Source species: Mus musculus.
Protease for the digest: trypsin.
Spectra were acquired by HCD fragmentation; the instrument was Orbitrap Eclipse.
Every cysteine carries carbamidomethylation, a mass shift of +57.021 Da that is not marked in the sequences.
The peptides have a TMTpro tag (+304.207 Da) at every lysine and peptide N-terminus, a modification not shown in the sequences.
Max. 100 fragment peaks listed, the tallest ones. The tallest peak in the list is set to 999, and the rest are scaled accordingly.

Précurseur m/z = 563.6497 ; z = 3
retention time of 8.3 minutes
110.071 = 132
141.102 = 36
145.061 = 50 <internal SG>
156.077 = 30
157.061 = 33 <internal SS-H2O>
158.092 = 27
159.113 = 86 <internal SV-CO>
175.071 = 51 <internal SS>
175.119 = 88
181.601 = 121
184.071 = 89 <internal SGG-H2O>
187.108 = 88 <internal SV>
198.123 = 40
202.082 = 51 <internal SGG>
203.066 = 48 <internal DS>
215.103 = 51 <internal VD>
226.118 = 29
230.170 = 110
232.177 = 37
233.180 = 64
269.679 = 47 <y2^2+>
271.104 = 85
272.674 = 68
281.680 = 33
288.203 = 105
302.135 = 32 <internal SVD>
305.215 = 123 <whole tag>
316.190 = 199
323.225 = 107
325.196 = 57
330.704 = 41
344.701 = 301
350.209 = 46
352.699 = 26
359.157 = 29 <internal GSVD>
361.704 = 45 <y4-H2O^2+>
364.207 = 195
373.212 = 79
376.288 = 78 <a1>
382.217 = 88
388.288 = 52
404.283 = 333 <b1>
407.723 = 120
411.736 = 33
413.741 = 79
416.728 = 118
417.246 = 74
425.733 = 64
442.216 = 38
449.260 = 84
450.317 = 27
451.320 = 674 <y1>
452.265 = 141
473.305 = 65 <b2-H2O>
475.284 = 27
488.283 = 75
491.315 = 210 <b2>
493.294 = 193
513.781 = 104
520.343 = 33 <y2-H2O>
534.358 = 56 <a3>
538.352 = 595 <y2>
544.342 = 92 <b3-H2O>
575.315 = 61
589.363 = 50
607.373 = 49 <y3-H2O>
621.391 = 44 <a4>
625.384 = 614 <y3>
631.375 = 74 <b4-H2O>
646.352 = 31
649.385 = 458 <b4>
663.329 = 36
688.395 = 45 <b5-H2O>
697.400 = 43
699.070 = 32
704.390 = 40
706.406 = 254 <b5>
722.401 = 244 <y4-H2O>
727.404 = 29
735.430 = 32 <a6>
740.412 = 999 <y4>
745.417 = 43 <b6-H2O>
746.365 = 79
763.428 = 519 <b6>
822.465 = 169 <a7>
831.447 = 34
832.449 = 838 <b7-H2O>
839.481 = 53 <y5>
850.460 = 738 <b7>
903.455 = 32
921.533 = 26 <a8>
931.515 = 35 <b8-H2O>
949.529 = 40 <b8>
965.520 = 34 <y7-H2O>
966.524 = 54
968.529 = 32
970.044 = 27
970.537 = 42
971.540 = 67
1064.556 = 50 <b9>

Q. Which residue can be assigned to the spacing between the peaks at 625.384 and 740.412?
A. Gap of 115.028 observed, consistent with residue mass 115.027 for aspartate (D).

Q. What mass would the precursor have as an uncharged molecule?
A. Evaluating 3 × (m/z − 1.00728) gives 1687.927 Da.

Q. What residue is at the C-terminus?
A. K, that is, lysine.

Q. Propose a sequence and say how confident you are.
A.
  VSASGGSVDSSK - secure, 99%

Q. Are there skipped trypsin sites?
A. Missed sites: 0.